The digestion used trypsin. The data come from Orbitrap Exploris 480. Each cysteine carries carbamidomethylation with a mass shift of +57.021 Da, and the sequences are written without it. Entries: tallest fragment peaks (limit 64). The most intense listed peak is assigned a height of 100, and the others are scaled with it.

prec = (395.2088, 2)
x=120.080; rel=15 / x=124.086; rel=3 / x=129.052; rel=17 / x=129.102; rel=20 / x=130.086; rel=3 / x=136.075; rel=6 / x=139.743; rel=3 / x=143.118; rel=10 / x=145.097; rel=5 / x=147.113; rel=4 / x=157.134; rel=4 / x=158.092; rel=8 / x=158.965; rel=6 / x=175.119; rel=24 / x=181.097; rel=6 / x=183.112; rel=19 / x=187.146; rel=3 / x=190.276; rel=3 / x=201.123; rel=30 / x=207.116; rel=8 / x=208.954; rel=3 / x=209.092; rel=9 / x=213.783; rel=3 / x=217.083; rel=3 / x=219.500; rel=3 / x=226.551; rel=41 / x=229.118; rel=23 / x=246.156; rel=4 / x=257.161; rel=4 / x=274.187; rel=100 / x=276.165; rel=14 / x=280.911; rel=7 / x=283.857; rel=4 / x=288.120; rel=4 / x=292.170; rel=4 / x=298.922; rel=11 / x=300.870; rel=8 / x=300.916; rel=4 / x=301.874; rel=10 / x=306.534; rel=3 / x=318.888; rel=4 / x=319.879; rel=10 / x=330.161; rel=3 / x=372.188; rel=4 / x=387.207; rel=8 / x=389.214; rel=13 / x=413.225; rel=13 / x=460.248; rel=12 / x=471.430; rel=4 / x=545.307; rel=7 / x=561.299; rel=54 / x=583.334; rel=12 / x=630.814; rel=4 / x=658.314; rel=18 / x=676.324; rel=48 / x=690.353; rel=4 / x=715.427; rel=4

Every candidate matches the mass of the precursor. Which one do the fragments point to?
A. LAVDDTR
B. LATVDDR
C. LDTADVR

The answer is C.

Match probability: 0.99
Peak assignments:
ion	m/z
y1-NH3	158.092
y1	175.119
a2	201.123
DT internal	217.083
b2	229.118
y2-NH3	257.161
y2	274.187
DTA internal	288.120
y3-NH3	372.188
y3	389.214
y4	460.248
y5	561.299
y6-H2O	658.314
y6	676.324